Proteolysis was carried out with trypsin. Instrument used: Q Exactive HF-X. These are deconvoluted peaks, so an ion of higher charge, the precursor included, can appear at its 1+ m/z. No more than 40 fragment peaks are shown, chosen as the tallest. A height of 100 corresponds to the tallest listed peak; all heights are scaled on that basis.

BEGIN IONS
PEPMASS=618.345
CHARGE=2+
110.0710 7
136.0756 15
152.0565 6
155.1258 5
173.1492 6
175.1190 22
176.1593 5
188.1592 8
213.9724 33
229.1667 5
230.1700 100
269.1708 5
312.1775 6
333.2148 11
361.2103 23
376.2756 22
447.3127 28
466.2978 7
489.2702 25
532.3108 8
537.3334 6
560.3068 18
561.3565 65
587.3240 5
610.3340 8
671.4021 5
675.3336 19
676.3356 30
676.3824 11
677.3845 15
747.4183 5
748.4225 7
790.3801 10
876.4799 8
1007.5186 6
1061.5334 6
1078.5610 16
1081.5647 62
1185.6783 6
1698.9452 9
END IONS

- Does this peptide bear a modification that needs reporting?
  Yes, the peptide bears a TMT 6/10/11-plex tag on the N-terminus, deamidation on N4 and a TMT 6/10/11-plex tag on K7.

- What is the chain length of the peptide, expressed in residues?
  7 residues.

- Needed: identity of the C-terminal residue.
  K, that is, lysine.

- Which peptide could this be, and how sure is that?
  (tmt)-MQAN(deam)NAK(tmt) (confidence 99%)

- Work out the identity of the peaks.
  230.1700 whole tag
561.3565 y3+
447.3127 y2+
489.2702 b2+
361.2103 b1+
376.2756 y1+
675.3336 b4+
560.3068 b3+
333.2148 a1+
676.3824 y4+
532.3108 a3+
747.4183 y5+

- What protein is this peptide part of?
  Large ribosomal subunit protein eL29 (RPL29, P47914), residues 57 to 63.

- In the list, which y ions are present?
  y1, y2, y3, y4 and y5.

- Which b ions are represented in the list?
  b1, b2, b3 and b4.

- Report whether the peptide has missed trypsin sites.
  None were missed.